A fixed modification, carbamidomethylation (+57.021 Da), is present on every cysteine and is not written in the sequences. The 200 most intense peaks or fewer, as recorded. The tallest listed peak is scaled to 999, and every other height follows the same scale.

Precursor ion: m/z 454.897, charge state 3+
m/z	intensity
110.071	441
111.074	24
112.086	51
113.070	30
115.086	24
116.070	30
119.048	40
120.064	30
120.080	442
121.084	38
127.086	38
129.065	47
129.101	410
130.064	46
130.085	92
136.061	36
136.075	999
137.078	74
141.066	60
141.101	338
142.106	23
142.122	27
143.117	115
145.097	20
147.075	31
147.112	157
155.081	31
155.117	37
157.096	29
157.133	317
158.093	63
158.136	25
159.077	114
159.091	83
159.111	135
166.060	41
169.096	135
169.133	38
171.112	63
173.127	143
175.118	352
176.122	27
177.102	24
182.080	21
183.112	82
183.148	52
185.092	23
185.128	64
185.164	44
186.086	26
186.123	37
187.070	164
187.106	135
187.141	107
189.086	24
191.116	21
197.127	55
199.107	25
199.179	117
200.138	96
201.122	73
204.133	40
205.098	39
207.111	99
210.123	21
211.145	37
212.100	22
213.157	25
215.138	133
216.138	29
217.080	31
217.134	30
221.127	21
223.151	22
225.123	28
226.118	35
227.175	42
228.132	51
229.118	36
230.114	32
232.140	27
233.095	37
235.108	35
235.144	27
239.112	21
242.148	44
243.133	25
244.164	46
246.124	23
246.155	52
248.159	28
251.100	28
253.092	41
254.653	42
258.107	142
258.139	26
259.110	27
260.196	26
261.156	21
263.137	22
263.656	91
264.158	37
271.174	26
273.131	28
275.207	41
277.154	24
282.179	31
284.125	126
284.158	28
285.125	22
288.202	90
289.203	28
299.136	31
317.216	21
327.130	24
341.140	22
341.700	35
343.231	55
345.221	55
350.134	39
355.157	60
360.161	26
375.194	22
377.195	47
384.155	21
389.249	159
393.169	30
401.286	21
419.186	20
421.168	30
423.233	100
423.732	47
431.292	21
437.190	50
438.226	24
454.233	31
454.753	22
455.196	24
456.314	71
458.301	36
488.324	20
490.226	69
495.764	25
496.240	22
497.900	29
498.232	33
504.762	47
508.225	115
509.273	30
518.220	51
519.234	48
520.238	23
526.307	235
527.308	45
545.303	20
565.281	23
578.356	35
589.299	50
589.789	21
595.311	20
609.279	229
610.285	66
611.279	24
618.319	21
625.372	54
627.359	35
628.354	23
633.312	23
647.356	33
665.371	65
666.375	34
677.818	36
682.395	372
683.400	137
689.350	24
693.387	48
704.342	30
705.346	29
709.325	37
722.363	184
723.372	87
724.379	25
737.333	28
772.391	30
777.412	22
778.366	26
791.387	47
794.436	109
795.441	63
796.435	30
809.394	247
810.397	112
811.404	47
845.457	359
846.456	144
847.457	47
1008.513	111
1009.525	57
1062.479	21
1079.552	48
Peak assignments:
y1: 175.12
y2: 288.20
y3: 389.25
y4: 526.31
y4^2+: 263.66
y5: 625.37
y6: 682.40
y6^2+: 341.70
y7: 845.46
y7^2+: 423.23
y8: 1008.51
y8^2+: 504.76
y9: 1079.55
y11^2+: 633.31
b2: 169.10
b3: 284.13
b4: 355.16
b5: 518.22
y1-NH3: 158.09
y2-NH3: 271.17
y3-H2O^2+: 186.12
y4-NH3: 509.27
y4-H2O^2+: 254.65
y6-NH3: 665.37
y8-H2O^2+: 495.76
a2: 141.10
a5: 490.23
internal GV-CO: 129.10
internal GV: 157.10
internal AD-CO: 159.08
internal AD: 187.07
internal TL-CO: 187.14
internal TL-H2O: 197.13
internal AY-CO: 207.11
internal TL: 215.14
internal AY: 235.11
internal HT: 239.11
internal ADA: 258.11
internal YY-CO: 299.14
internal YY: 327.13
internal DAY: 350.13
internal YYG: 384.16
internal ADAY: 421.17
imm H: 110.07
imm R-NH3: 112.09
imm Y: 136.08
imm H isotope: 111.07
imm Y isotope: 137.08
a2 isotope: 142.11
y1 isotope: 176.12
internal ADA isotope: 259.11
y4^2+ isotope: 264.16
b3 isotope: 285.13
y2 isotope: 289.20
y7^2+ isotope: 423.73
y4 isotope: 527.31
y6-NH3 isotope: 666.38
y6 isotope: 683.40
y7 isotope: 846.46
y7 2nd isotope: 847.46
y8 isotope: 1009.53
Proposed sequence: PADAYYGVHTLR 99%
Mods: none; Calculated monoisotopic mass: 1361.6728 Da; Peptide ends: one end was not made by the enzyme

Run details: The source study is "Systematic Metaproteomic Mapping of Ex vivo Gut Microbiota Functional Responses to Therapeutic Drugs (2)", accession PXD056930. Sample details: organism: human gut metagenome; material: feces (ex vivo cultured gut microbiota). The protease used was trypsin. Instrument: Orbitrap Exploris 480 (fragmentation by HCD).